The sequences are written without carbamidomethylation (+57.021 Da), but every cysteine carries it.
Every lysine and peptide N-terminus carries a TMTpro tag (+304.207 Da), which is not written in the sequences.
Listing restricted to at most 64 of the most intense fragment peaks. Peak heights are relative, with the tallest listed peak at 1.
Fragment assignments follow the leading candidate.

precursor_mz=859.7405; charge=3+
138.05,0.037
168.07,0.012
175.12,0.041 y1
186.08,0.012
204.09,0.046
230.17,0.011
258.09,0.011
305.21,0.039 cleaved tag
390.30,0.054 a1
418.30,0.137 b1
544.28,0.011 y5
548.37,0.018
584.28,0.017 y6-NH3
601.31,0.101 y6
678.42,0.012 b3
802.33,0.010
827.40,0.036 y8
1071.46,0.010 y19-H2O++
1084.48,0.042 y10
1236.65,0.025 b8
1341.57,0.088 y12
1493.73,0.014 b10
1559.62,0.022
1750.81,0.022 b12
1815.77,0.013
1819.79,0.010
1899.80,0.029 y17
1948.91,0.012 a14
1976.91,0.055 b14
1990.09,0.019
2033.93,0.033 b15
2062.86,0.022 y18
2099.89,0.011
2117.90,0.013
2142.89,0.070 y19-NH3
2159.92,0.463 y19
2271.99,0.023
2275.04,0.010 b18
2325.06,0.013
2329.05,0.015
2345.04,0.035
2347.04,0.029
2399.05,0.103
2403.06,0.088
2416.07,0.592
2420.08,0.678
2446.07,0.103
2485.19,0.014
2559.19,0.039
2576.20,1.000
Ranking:
#1 LPYGGQCRPCPCPEGPGSQR: almost certain, 99%
Modified residues: only the fixed ones | Calculated mass: 2576.2007 Da | Precursor mass error: -0.4 ppm | Explained intensity: 31% | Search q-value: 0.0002 | From protein: Laminin subunit beta-2 (Lamb2, P15800) | Protein positions: 921-940 | Organism: Rattus norvegicus | Stretches of unproven order: G4-R8, P9-C10, P11-C12, P13-E14, P16-S18

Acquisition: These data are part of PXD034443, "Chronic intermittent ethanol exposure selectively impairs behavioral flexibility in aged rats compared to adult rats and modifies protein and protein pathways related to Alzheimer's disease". Species sampled: Rattus norvegicus. Recorded for this sample: material: hippocampus; time: aged (70 weeks old at start); tmt mix: ethanol gavage and water gavage rats; fraction: 4. The protease used was trypsin. Spectra were acquired on Q Exactive HF.